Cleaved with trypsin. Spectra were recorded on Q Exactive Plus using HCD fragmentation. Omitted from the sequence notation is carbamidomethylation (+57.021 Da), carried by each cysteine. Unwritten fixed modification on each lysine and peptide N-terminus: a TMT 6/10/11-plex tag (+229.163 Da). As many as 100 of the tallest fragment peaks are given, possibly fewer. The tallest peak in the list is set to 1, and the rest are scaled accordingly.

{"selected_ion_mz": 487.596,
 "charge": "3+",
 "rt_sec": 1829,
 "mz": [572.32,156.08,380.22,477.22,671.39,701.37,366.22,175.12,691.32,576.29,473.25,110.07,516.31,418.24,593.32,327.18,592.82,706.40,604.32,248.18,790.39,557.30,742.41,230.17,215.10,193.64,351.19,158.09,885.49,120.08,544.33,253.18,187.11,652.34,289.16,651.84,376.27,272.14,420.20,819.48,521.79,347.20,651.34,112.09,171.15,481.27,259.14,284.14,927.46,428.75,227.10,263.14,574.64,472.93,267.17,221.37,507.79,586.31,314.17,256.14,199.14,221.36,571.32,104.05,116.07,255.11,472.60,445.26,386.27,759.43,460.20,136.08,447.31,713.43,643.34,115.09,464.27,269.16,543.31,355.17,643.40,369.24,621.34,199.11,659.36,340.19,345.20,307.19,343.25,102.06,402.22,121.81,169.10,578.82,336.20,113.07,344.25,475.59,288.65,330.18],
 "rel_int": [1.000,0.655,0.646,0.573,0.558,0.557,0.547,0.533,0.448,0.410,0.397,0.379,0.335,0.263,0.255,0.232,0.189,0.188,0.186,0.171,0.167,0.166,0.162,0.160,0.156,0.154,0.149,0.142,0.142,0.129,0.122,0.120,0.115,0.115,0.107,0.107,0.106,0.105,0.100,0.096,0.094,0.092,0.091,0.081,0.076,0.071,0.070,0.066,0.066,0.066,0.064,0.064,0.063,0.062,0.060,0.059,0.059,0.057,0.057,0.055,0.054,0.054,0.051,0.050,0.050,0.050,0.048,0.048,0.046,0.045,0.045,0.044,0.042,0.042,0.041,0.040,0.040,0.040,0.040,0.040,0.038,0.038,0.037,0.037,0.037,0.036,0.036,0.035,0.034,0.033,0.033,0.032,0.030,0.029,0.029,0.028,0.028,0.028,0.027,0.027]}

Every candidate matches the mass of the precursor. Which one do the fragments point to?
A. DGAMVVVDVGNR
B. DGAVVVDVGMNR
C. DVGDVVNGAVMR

Selected: B, DGAVVVDVGMNR.

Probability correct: 99%
Assignments: 175.12 -> y1; 289.16 -> y2; 420.20 -> y3; 477.22 -> y4; 576.29 -> y5; 288.65 -> y5 2+; 691.32 -> y6; 790.39 -> y7; 330.18 -> y9 3+; 345.20 -> b1; 402.22 -> b2; 473.25 -> b3; 572.32 -> b4; 671.39 -> b5; 885.49 -> b7; 158.09 -> y1-NH3; 272.14 -> y2-NH3; 460.20 -> y4-NH3; 445.26 -> a3; 544.33 -> a4; 643.40 -> a5; 314.17 -> internal-VVD; 104.05 -> immonium M; 112.09 -> immonium R-NH3; 230.17 -> cleaved tag
Probable second peptide in the scan: RFPEPWAATR/3 at m/z 487.27, with 347.20 -> y3; 418.24 -> y4; 604.32 -> y5; 701.37 -> y6; 759.43 -> b4; 927.46 -> y8